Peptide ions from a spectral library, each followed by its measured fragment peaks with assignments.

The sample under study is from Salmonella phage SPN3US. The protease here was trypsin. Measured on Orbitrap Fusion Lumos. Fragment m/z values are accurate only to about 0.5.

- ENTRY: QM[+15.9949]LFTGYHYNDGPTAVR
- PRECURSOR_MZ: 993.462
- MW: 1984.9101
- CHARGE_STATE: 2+
m/e,abundance,annotation
110.22,181,immonium H
120.22,227,immonium F
129.10,123,
147.13,105,
165.17,122,
175.20,304,y1
212.20,156,
240.20,131,
258.13,98,b2-H2O
259.17,218,b2-NH3
274.26,217,y2
276.14,539,b2
301.32,102,
325.10,120,
371.31,108,b3-H2O
372.28,195,b3-NH3
380.15,216,
389.22,149,b3
397.31,97,
439.30,113,
456.33,183,
468.35,102,
486.33,93,
490.42,92,
493.31,104,
513.34,101,
533.24,99,
536.39,96,b4
543.37,240,y5
544.37,102,y5 iso1
556.41,92,
600.39,999,y6
618.34,149,
675.32,100,y12^2
682.14,148,
715.29,120,y7
716.08,102,
726.13,160,y13^2
727.55,96,
733.46,130,
799.48,104,y14^2
829.59,200,y8
847.56,96,
856.14,164,y15^2
860.52,110,
862.49,110,
863.57,100,
924.82,108,
929.55,99,y16^2
943.65,174,
944.58,93,
949.57,112,
952.74,859,
961.56,927,
962.49,121,
975.64,313,
976.42,153,
984.31,333,precursor-H2O^2
985.18,299,
1025.49,187,
1060.58,266,
1129.55,197,y10
1161.68,218,
1225.59,121,
Probability: 99%

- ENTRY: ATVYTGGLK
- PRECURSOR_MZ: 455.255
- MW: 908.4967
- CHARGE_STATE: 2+
m/e,abundance,annotation
100.26,56,
110.10,58,
120.14,197,
127.20,100,
129.18,63,y1-H2O
130.09,36,
136.15,102,immonium Y
145.14,363,a2
147.18,76,y1
155.13,133,b2-H2O
159.13,459,
173.14,554,b2
175.28,19,
177.12,19,
183.11,48,
187.19,113,
201.30,64,
205.06,29,
209.17,21,
211.25,25,
216.25,41,
226.17,28,
235.27,113,
237.21,26,
242.31,22,y2-H2O
244.28,125,a3
245.23,40,
254.22,182,b3-H2O
260.26,41,y2
263.18,39,
301.31,34,
311.26,29,
315.27,28,
317.31,83,y3
319.86,39,
329.26,48,
333.31,43,
360.35,39,
374.30,243,y4
379.23,30,
404.30,132,
446.25,36,
450.32,20,
457.41,28,y5-H2O
464.29,51,
474.30,19,
475.32,405,y5
476.34,22,y5 iso1
478.19,37,
492.27,51,
519.32,66,
563.36,23,
573.43,20,
576.27,205,b6-NH3
620.54,64,
638.44,999,y6
639.48,60,y6 iso1
719.51,25,y7-H2O
723.35,424,
724.38,38,
737.47,676,y7
738.42,61,y7 iso1
838.53,63,y8
848.50,41,
Probability: 99%

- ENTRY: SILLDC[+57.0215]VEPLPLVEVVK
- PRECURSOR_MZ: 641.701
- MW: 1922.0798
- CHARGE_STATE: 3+
m/e,abundance,annotation
102.13,152,
120.15,459,
129.14,204,y1-H2O
136.17,207,
147.23,142,y1
157.16,122,
169.12,134,
173.19,681,a2
183.24,485,b2-H2O
185.27,192,
187.28,393,
199.19,220,
200.27,119,
201.18,434,b2
211.24,282,
213.21,168,
215.19,178,
227.26,206,
229.21,151,y2-NH3
246.23,115,y2
263.26,144,
276.11,166,
284.24,233,
310.24,136,
314.29,262,b3
342.30,144,
389.18,197,
392.46,772,y7^2
411.27,115,
427.37,155,b4
439.32,232,
440.31,118,
474.31,164,y4
497.54,135,y9^2
504.23,126,
510.32,122,
511.32,137,
525.34,114,
527.33,139,
529.23,124,
538.34,280,
543.32,136,
555.27,181,
571.32,115,
573.36,272,y5
574.42,123,y5 iso1
606.32,133,
614.40,141,
624.36,184,
633.04,164,
637.43,128,
663.37,114,
686.50,151,y6
702.33,125,b6
730.40,143,
748.46,137,
783.56,999,y7
784.59,572,y7 iso1
801.37,135,b7
849.47,114,
855.38,232,
921.70,152,
993.72,420,y9
994.69,344,
Probability: 99%

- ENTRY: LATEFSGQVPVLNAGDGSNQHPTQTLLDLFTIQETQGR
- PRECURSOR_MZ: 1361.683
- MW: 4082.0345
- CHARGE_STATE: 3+
m/e,abundance,annotation
175.08,260,y1
185.17,393,b2
232.18,459,y2
244.28,260,
268.26,304,
273.21,356,
286.19,270,b3
357.29,264,
360.33,408,
378.23,350,
390.18,256,
397.17,485,b4-H2O
415.19,426,b4
420.14,358,
431.24,295,
457.20,292,
461.22,590,y4
468.49,283,
472.06,267,
491.20,345,
495.39,260,
518.18,298,
519.31,294,
523.32,272,
524.13,268,
525.35,261,
534.35,288,a5
544.25,436,b5-H2O
560.31,265,
562.35,371,b5
590.23,352,y5
614.44,307,
631.34,282,b6-H2O
641.45,257,
643.43,262,
648.43,265,
649.55,338,
667.41,377,
668.37,258,
686.43,326,
703.33,322,
718.35,719,y6
721.22,275,
723.39,786,
731.30,260,
749.25,264,
766.28,273,
786.49,266,
788.98,340,
798.25,327,
817.55,412,
820.42,317,
831.49,290,y7
834.37,828,b8
898.32,402,
899.36,420,
915.38,471,y8-NH3 or b9-H2O
932.37,576,y8
933.38,999,b9
934.39,292,b9 iso1
1079.53,598,y9
1192.57,346,y10
1242.96,591,y22^2
1576.37,339,
Probability: 99%

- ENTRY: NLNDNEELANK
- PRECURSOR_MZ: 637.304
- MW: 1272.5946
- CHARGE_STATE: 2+
m/e,abundance,annotation
110.15,139,
129.11,480,y1-H2O
130.18,218,
136.21,134,
147.16,473,y1
155.18,149,
157.23,140,
171.22,131,
175.18,557,
183.21,270,
200.18,899,a2
208.19,268,
215.30,130,
218.19,235,
228.24,162,b2
235.13,205,
248.17,150,
249.14,147,
251.26,164,
258.21,154,
260.23,143,
261.15,272,y2
277.25,190,
288.27,221,
289.32,260,
307.24,367,
332.23,274,y3
334.24,131,
343.29,120,
350.33,301,
361.26,134,
378.29,339,
384.38,162,
387.31,185,
390.27,129,
392.23,280,
420.34,277,
423.33,235,
429.37,218,
445.26,270,y4
463.37,241,
473.25,122,
491.32,322,
508.43,144,
509.43,382,
524.43,118,
535.47,230,
536.26,138,
573.39,210,
574.41,155,
584.86,123,
593.37,142,
601.49,131,
602.40,120,
609.36,119,
619.38,999,
620.45,584,
628.36,241,precursor-H2O^2
629.01,216,
812.49,165,
828.47,166,
932.58,155,y8
941.54,121,
1046.59,348,y9
Probability: 99%

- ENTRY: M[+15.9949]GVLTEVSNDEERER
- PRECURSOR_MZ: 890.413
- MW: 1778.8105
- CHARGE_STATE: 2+
m/e,abundance,annotation
175.17,59,y1
205.14,27,b2
227.10,13,
240.17,34,
242.21,22,
276.15,26,a3
304.14,77,
325.32,14,
331.24,15,
356.26,18,
366.98,14,
371.26,16,
372.16,19,
387.19,14,
389.30,47,a4
426.93,33,
460.32,29,y3
485.29,14,
502.30,41,
518.07,22,
565.37,13,
567.36,20,
583.35,14,
589.36,17,y4
599.25,17,
613.31,16,
616.34,13,
618.97,15,
629.28,17,
631.22,24,
632.01,14,
647.43,12,
649.28,20,
670.50,28,
674.07,21,
682.34,13,
701.30,20,y5-NH3
702.32,15,
718.33,47,y5
738.87,22,
744.41,15,
788.45,19,
816.90,31,y14^2
826.44,60,
827.21,13,
833.45,13,
837.65,16,
844.83,97,
845.52,28,
849.54,48,
850.32,26,
855.49,24,
858.46,999,
859.27,52,
860.31,14,
872.58,97,
873.46,112,
881.64,111,precursor-H2O^2
882.88,28,
1017.42,32,y8-NH3
1032.34,25,
1116.49,14,
1169.57,12,
1240.64,15,
Probability: 99%